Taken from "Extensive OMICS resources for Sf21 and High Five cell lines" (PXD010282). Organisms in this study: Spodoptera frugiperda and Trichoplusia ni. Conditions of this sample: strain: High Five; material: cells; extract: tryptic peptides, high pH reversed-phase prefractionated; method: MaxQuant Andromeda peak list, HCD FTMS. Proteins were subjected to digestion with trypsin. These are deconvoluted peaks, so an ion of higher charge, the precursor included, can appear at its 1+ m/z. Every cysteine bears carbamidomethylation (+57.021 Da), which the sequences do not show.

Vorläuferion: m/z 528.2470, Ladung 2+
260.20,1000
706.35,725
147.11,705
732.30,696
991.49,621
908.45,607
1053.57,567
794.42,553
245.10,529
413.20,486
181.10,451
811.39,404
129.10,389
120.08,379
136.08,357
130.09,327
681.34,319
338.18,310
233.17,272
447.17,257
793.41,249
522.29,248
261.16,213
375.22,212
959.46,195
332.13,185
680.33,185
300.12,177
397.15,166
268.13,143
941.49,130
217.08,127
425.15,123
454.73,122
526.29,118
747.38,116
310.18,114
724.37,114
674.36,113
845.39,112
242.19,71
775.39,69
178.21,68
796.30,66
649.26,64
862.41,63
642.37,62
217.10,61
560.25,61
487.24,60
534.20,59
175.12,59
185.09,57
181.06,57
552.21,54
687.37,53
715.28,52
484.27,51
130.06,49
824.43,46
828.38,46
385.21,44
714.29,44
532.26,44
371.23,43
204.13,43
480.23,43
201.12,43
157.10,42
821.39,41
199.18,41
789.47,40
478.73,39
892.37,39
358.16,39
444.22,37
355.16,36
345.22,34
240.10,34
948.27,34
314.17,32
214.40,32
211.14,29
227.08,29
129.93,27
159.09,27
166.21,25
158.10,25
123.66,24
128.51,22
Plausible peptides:
1) M[Oxidation]PSW[Oxidation]FDLK | 90%
Backbone bonds with an ion: 7 of 7 | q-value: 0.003 | Residues the ladder does not order: none
Peak identities:
y1: 147.11
y2: 260.20
y3: 375.22
y4: 522.29
y5: 724.37
y6: 811.39
y7: 908.45
y7++: 454.73
b2: 245.10
b3: 332.13
b4: 534.20
b6: 796.30
y1-H2O: 129.10
y1-NH3: 130.09
y2-H2O: 242.19
y5-H2O: 706.35
b2-CH4SO: 181.10
b2-H2O: 227.08
b3-CH4SO: 268.13
b6-CH4SO: 732.30
b7-CH4SO: 845.39
a2: 217.10
int SW[Oxidation]FD: 552.21
int PSW[Oxidation]FD: 649.26
immonium F: 120.08
immonium W: 159.09